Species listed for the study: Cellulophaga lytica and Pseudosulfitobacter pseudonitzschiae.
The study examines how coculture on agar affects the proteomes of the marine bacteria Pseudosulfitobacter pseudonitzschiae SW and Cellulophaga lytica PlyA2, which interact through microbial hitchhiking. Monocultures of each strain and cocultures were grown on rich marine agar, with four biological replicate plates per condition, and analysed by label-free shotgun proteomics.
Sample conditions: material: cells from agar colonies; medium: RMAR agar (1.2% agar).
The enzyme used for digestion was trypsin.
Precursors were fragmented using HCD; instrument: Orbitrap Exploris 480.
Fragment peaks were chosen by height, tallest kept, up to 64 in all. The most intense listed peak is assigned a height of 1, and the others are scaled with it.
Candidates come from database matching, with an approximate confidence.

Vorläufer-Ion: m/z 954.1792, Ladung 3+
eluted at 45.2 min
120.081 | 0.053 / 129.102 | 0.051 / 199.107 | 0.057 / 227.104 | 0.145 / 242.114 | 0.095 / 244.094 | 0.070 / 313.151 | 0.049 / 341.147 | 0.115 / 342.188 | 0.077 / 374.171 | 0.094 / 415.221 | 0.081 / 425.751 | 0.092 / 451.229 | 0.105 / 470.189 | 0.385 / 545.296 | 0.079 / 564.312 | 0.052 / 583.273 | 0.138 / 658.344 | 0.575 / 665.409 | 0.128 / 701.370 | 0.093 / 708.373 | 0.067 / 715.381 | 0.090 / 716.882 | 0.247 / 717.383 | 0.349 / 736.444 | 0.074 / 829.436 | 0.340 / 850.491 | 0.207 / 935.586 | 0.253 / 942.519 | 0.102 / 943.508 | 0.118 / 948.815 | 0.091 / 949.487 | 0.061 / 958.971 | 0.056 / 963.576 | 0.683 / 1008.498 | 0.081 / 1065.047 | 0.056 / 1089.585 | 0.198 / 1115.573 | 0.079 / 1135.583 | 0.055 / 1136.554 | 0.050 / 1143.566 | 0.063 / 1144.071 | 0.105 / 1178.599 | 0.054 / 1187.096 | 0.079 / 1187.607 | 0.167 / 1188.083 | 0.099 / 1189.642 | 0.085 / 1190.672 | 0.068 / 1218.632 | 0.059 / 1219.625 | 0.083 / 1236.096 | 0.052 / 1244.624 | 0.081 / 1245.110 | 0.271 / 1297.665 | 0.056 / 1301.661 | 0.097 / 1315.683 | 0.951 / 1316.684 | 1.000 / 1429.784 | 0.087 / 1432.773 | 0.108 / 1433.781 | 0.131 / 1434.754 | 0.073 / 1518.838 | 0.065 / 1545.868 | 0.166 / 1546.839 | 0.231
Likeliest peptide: ANRPLIANIPENELPEFIGAHLFER (0.99)
PTMs: none; Formula: C130H202N36O37; Explained intensity: 75%; Backbone bonds with an ion: 14 of 24; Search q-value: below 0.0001; Source protein: Shikimate kinase (aroK, F0RIB3); Taxon: Cellulophaga lytica
Explained peaks:
120.081  imm F
199.107  int. PE-CO
227.104  int. PE
244.094  int. EN
341.147  int. PEN
342.188  b3
374.171  int. PEF
415.221  y7 2+
425.751  b8 2+
451.229  y3
470.189  int. PENE
545.296  y9 2+
564.312  y4
583.273  int. PENEL
658.344  y11 2+
665.409  b6
701.370  y5
708.373  b13-NH3 2+
716.882  b13 2+
717.383  b13 2+ isotope
736.444  b7
829.436  y7
850.491  b8
935.586  a9
942.519  y8
949.487  y16 2+
963.576  b9
1089.585  y9
1218.632  y10
1219.625  y10 isotope
1297.665  y11-H2O
1315.683  y11
1316.684  y11 isotope
1432.773  b13
1433.781  b13 isotope
1545.868  b14